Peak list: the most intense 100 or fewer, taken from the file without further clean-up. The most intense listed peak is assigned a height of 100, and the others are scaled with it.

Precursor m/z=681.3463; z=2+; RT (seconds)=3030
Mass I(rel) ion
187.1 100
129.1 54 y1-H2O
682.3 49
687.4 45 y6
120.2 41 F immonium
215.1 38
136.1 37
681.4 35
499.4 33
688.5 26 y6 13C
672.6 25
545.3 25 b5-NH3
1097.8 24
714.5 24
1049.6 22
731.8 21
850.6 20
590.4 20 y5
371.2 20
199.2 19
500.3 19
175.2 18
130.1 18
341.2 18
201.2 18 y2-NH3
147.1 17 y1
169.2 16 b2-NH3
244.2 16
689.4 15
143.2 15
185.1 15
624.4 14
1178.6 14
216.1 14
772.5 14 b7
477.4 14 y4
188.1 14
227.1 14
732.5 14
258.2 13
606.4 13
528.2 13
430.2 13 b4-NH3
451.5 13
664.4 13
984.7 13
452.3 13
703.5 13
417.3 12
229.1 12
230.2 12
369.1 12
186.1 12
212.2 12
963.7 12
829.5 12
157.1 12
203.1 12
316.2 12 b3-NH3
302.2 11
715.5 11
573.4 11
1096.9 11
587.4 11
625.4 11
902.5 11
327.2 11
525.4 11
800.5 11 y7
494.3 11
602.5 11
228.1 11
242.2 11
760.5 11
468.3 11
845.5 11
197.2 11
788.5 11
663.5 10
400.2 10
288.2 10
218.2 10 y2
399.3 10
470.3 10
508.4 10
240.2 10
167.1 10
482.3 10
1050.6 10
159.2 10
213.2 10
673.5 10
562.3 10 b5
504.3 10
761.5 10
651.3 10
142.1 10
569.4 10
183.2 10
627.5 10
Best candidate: QGFNDLPIC[Carbamidomethyl]VAK (confidence 99%)
Calculated mass: 1360.6809 Da
Backbone bonds with an ion: 6 of 11
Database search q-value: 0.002
Protein: C-1-tetrahydrofolate synthase, cytoplasmic (A0A913XLH5)
Taxon: Exaiptasia diaphana
Measured neutral mass: 1360.678 Da

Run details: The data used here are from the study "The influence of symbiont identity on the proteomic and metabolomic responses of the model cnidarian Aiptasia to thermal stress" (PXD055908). Taxon: Exaiptasia diaphana. The proteins had been digested by trypsin. For these measurements the instrument was Orbitrap Fusion Lumos and fragmentation was done by HCD. Expect fragment mass errors of up to 0.5 m/z.